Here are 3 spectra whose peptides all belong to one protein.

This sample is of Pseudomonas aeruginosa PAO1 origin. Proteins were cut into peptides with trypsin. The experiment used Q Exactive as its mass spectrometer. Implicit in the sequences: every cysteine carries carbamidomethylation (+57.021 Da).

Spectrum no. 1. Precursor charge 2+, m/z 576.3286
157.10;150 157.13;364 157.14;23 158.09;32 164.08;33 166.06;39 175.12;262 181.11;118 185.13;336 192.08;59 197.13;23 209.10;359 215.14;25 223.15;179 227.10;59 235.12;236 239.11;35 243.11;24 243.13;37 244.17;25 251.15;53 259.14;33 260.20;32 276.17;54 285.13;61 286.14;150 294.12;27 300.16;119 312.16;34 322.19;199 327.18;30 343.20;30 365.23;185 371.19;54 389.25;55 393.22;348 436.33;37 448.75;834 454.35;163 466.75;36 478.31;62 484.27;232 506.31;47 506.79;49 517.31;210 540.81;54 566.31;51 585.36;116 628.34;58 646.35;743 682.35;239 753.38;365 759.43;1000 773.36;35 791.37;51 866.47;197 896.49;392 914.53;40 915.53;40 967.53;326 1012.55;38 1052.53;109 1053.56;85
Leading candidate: ALAHIEQLTR - firm
Interpreted peaks:
* 175.12 = y1
* 276.17 = y2
* 389.25 = y3
* 517.31 = y4
* 646.35 = y5
* 759.43 = y6
* 896.49 = y7
* 448.75 = y7++
* 967.53 = y8
* 484.27 = y8++
* 540.81 = y9++
* 185.13 = b2
* 393.22 = b4
* 506.31 = b5
* 158.09 = y1-NH3
* 259.14 = y2-NH3
* 628.34 = y5-H2O
* 157.13 = a2
* 365.23 = a4
* 478.31 = a5
* 181.11 = AH-CO internal
* 197.13 = LT-H2O internal
* 209.10 = AH internal
* 215.14 = LT internal
* 223.15 = HI-CO internal
* 243.13 = IE internal
* 251.15 = HI internal
* 322.19 = LAH internal
* 343.20 = QLT internal
* 371.19 = IEQ internal

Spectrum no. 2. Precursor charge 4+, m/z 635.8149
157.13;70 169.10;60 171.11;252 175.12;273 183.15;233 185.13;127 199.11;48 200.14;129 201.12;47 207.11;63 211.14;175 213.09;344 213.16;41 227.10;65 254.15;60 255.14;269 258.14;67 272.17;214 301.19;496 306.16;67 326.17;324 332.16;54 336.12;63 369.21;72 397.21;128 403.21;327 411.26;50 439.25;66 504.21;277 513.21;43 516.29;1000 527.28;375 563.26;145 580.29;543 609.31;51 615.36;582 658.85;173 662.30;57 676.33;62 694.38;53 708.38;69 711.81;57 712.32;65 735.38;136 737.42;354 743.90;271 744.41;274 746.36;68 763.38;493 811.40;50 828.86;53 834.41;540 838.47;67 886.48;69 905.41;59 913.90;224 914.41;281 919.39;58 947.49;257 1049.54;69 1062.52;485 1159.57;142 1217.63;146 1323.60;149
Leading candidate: VASFPAHTPDHYPAYGDVVLMPR - firm
Interpreted peaks:
* 175.12 = y1
* 272.17 = y2
* 403.21 = y3
* 516.29 = y4
* 615.36 = y5
* 886.48 = y8
* 1049.54 = y9
* 1217.63 = y11
* 609.31 = y11++
* 171.11 = b2
* 258.14 = b3
* 811.40 = b8
* 1323.60 = b12
* 662.30 = b12++
* 746.36 = b14++
* 913.90 = b17++
* 255.14 = y2-NH3
* 397.21 = b8-H2O++
* 332.16 = SFP internal
* 336.12 = YGD internal
* 504.21 = PAYGD internal
* 513.21 = PDHY internal
* 914.41 = b17++ M+1

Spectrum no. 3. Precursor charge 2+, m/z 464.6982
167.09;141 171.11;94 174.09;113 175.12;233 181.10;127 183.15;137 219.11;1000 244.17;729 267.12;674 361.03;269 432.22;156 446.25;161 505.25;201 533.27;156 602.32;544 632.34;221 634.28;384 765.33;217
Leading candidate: YMETCPK - firm
Interpreted peaks:
* 244.17 = y2
* 505.25 = y4
* 634.28 = y5
* 765.33 = y6
* 267.12 = a2

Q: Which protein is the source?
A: Probable oxidoreductase (PA2491, Q9I0Z1).

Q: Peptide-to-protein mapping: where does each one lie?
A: VASFPAHTPDHYPAYGDVVLMPR (86-108), ALAHIEQLTR (291-300), YMETCPK (323-329).

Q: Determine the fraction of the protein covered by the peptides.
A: The covered part amounts to 40 of 339 residues (12%).